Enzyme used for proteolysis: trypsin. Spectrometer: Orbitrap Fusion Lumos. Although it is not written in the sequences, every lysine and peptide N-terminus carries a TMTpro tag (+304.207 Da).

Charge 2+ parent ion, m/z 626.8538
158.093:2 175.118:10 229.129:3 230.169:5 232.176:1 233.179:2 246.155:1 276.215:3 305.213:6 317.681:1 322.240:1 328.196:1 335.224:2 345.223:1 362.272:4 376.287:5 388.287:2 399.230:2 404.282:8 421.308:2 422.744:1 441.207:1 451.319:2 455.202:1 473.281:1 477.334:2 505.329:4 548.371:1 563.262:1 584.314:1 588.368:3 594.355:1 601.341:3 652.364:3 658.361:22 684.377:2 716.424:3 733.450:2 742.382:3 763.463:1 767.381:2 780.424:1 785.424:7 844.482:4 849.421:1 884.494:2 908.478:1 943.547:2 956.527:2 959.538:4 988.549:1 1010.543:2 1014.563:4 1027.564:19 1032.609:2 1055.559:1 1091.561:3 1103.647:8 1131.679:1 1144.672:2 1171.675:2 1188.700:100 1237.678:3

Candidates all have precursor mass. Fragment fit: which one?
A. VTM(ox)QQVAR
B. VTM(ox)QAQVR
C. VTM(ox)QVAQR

A

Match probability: 0.99
Identified fragments:
175.12,y1
246.16,y2
345.22,y3
473.28,y4
601.34,y5
849.42,y7
404.28,b1
505.33,b2
652.36,b3
780.42,b4
908.48,b5
158.09,y1-NH3
229.13,y2-NH3
328.20,y3-NH3
584.31,y5-NH3
684.38,y6-CH4SO
785.42,y7-CH4SO
588.37,b3-CH4SO
716.42,b4-CH4SO
844.48,b5-CH4SO
943.55,b6-CH4SO
376.29,a1
477.33,a2
305.21,tag ion